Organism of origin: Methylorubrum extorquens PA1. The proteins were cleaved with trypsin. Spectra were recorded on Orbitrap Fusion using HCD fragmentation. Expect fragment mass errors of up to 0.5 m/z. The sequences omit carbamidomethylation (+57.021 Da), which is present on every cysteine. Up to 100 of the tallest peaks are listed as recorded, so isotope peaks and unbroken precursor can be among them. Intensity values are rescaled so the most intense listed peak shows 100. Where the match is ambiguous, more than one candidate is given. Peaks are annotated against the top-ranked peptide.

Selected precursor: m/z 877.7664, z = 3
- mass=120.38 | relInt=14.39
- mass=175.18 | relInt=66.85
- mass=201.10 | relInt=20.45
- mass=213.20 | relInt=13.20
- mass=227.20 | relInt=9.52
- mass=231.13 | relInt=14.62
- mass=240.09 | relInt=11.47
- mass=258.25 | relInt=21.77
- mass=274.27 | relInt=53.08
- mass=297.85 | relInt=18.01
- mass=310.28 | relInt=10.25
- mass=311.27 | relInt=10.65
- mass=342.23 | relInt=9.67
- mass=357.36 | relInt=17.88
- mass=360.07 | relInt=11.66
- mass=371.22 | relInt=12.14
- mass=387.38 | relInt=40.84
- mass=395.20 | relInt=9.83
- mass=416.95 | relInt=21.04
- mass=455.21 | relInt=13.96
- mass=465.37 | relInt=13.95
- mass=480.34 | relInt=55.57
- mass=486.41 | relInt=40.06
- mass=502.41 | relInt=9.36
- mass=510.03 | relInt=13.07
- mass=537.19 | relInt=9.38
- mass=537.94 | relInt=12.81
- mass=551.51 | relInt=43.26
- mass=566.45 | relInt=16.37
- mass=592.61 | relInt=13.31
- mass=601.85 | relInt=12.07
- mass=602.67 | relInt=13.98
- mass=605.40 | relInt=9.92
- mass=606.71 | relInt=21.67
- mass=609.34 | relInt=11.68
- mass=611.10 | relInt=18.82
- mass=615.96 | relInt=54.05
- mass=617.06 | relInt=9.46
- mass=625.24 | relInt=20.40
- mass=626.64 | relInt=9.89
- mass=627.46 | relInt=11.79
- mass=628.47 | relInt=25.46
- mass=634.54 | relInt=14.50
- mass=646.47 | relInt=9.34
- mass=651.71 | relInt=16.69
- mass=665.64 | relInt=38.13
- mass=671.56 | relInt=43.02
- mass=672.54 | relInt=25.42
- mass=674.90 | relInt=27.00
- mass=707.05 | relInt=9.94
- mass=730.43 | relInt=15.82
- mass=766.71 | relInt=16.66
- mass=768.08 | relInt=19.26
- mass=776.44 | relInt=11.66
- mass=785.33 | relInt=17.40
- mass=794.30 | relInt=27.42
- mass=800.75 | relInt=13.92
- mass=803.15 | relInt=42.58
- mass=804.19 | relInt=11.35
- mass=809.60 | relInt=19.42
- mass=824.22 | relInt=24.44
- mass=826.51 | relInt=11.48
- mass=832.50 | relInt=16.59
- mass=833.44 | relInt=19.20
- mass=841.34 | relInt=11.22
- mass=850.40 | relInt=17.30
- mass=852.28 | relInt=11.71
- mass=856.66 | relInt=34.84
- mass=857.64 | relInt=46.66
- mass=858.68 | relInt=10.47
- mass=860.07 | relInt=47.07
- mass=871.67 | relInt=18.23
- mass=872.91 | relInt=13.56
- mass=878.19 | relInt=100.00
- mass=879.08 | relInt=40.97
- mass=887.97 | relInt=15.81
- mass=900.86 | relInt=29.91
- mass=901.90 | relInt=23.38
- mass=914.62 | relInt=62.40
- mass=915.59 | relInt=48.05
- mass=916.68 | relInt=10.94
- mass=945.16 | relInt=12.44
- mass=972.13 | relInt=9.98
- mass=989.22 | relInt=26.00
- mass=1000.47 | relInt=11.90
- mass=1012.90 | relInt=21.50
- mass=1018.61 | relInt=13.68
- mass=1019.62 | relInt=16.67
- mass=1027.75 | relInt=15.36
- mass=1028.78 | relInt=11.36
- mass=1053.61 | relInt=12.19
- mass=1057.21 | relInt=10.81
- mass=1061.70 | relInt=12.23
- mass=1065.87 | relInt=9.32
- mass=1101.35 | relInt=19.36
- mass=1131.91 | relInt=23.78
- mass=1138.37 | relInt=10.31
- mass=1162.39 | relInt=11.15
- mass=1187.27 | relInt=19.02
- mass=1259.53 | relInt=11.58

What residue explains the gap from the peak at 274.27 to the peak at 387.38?
Measured gap 113.11 versus residue mass 113.08: a match to leucine or isoleucine (L/I).

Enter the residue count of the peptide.
The peptide is 25 residues long.

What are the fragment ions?
175.18 y(1)+, 274.27 y(2)+, 387.38 y(3)+, 486.41 y(4)+, 671.56 y(6)+, 857.64 y(8)+, 914.62 y(9)+, 1027.75 y(10)+, 900.86 y(17)++, 120.38 b(2)++, 310.28 b(3)+, 628.47 b(6)+, 832.50 b(8)+, 416.95 b(8)++, 1018.61 b(10)+, 510.03 b(10)++, 625.24 b(12)++, 803.15 b(15)++, 887.97 b(17)++, 972.13 b(19)-H2O++, 858.68 y(8)+ M+1, 1028.78 y(10)+ M+1

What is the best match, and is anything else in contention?
HTANGFGFGETEVQELGGEGQVLVR (very strong, 99%)

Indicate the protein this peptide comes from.
Protein-export membrane protein SecF (secF, A0A1S1PA29), residues 71 to 95.

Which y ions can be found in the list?
y1, y2, y3, y4, y6, y8, y9, y10 and y17.

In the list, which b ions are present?
b2, b3, b6, b8, b10, b12, b15 and b17.

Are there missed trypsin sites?
None.